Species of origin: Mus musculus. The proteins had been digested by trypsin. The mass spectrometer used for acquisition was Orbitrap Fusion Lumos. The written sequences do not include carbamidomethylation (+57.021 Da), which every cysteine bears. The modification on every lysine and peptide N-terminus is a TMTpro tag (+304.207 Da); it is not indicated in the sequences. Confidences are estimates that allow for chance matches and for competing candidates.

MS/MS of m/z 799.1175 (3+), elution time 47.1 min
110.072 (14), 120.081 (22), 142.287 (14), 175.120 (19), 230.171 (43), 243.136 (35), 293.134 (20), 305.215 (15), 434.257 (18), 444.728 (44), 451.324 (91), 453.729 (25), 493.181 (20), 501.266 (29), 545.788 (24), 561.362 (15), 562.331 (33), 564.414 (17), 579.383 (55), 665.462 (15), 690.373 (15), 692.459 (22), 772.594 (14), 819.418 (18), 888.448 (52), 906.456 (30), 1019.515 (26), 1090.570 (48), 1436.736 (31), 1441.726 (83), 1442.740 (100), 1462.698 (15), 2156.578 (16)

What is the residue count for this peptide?
A total of 15 residues.

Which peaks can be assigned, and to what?
305.215  intact tag
434.257  b(1)
451.324  y(1)
579.383  y(2)
690.373  b(3)
692.459  y(3)
819.418  b(4)
888.448  b(5)-H2O
906.456  b(5)
1019.515  b(6)
1090.570  b(7)

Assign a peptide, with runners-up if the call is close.
EQQESLALEELELQK [confident, 99%]